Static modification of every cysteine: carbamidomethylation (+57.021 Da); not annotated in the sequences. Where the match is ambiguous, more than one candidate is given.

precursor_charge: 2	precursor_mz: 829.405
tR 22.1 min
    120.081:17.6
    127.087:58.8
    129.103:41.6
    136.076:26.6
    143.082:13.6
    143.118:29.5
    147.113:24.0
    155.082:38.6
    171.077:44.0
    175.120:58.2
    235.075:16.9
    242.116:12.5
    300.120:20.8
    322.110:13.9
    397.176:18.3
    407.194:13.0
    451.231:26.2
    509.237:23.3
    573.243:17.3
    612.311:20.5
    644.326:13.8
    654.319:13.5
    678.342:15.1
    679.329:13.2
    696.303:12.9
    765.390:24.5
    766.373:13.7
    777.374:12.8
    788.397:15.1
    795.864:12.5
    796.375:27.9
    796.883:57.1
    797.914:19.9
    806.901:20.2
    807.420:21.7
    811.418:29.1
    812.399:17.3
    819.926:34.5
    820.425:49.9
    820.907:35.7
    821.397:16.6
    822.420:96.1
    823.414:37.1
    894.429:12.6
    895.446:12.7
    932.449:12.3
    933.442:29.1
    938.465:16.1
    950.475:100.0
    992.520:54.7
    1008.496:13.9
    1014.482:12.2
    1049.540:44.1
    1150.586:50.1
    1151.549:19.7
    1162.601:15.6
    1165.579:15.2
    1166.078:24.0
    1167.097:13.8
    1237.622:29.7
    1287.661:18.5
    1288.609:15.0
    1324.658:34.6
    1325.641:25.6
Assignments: immonium F 120.081, y1 175.120, internal SM(+15.99)S 322.110, y3 451.231, b7-CH4SO 644.326, y12-NH3²⁺ 654.319, y6 765.390, y7 822.420, y8-H2O 932.449, y8-NH3 933.442, y8 950.475, y9 1049.540, y10 1150.586, y11 1237.622, y12 1324.658
Best hit: VSM(+15.99)SSTVQGSNIFER (prob. 0.99)
Mods: oxidation on M3 | Monoisotopic mass: 1656.7777 Da | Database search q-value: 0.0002 | Protein: Syndecan-4 (SDC4, P31431) | Taxon: Homo sapiens | Neutral mass: 1656.795 Da

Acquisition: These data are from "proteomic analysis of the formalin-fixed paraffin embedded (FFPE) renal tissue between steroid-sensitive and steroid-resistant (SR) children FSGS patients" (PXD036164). Sample species: Homo sapiens. Sample details: material: kidney biopsy, formalin-fixed paraffin-embedded; clinical group: focal segmental glomerulosclerosis (children). Proteolysis was carried out with trypsin. MS instrument: Q Exactive HF | fragmentation: HCD.